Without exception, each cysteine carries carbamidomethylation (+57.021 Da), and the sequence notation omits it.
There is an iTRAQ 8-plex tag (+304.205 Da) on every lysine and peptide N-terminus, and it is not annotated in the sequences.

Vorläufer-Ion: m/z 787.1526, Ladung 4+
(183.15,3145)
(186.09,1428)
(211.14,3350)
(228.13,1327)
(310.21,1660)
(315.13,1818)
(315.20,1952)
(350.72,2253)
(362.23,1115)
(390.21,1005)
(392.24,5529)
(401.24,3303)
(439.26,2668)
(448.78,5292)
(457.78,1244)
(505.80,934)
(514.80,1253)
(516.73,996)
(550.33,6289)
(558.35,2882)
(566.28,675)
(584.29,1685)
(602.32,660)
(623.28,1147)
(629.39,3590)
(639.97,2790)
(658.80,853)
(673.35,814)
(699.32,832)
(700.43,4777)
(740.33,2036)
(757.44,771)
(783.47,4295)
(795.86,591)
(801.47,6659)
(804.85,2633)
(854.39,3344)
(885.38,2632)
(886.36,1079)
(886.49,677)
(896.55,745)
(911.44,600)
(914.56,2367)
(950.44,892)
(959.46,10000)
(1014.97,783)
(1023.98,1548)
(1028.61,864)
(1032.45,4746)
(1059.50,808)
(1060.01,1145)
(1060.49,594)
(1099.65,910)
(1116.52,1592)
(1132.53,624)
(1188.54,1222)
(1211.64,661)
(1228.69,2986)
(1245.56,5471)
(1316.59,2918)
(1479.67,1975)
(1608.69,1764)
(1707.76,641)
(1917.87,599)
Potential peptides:
#1 GPVAATINAEPIVEYAGGVFGEDGHSQR - 0.99
Mods: only the fixed ones | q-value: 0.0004 | From protein: Peptidase C1A papain C-terminal domain-containing protein (PTTT1_LOCUS28111, A0A8J9X7V7) | Residues: 172-199 | Taxon: Phaeodactylum tricornutum | Residues whose order the peaks leave open: P2-V3, P11-I12, G18-V19, G21-E22, G24-H25, S26-R28
Marked peaks: 183.15: internal PI-CO; 186.09: internal NA; 211.14: internal PI; 228.13: internal IN; 310.21: internal PIV; 315.13: internal NAE; 362.23: b1; 390.21: y3; 439.26: internal EPIV; 516.73: y9^2+; 558.35: b3; 566.28: y5-H2O; 584.29: y5; 602.32: internal PIVEY; 623.28: y12^2+; 629.39: b4; 639.97: y18^3+; 658.80: y13^2+; 673.35: internal PIVEYA; 699.32: y6; 700.43: b5; 740.33: y14^2+; 783.47: b6-H2O; 795.86: y15-H2O^2+; 801.47: b6; 804.85: y15^2+; 854.39: y16^2+; 885.38: y8; 896.55: b7-H2O; 914.56: b7; 950.44: y18-H2O^2+; 959.46: y18^2+; 1014.97: y19-H2O^2+; 1023.98: y19^2+; 1028.61: b8; 1032.45: y9; 1059.50: y20^2+; 1060.01: y20^2+ 13C; 1099.65: b9; 1116.52: y21^2+; 1188.54: y11; 1211.64: b10-NH3; 1228.69: b10; 1245.56: y12; 1316.59: y13; 1479.67: y14; 1608.69: y15; 1707.76: y16

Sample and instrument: Sample source (organism): Phaeodactylum tricornutum. Conditions of this sample: material: cells. Protease for the digest: trypsin. Spectrometer: LTQ Orbitrap Velos.